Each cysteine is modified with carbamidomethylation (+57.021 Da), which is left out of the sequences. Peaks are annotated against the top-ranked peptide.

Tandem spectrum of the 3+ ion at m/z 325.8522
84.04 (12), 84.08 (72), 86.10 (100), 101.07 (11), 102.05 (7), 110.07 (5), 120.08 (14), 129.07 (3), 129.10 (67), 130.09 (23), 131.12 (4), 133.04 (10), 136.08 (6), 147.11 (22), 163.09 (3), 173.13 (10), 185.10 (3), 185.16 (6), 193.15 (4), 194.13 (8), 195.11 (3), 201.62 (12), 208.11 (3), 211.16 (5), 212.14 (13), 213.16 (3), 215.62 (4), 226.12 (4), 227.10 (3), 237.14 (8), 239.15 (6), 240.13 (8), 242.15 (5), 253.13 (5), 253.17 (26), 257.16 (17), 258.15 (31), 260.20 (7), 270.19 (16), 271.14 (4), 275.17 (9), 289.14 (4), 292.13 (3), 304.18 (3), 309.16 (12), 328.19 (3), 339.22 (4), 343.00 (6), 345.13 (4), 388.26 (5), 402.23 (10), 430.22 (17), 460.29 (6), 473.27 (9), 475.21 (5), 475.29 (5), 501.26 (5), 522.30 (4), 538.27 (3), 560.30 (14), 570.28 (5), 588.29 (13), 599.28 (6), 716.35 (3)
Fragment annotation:
y1 +K	147.11
y2 +L	260.20
y4 +GA	388.26
y5 +S	475.29
b2 +RL	270.19
b3 +C	430.22
b3^2	215.62
b4 +A	501.26
b5 +S	588.29
b7 +GA	716.35
y1-H2O	129.10
y1-NH3	130.09
b2-NH3	253.17
b5-H2O	570.28
a3	402.23
a4	473.27
a5	560.30
internal GAL	242.15
Imm-K-NH3	84.08
Imm-L/I	86.10
Imm-C(cam)	133.04
Possible identities:
1. RLCASGALK - 0.99
Modifications: only the fixed ones
Mass error: +1.7 ppm
Matched intensity: 60%
Observed mass: 974.535 Da
Order not shown by the fragments: R1-L2, G6-A7

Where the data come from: This one is from Borreliella burgdorferi. Sample conditions: run type: fraction series; strain: B31-5A4; extract: total proteome, high pH reversed-phase fractionation; fraction: fraction 1.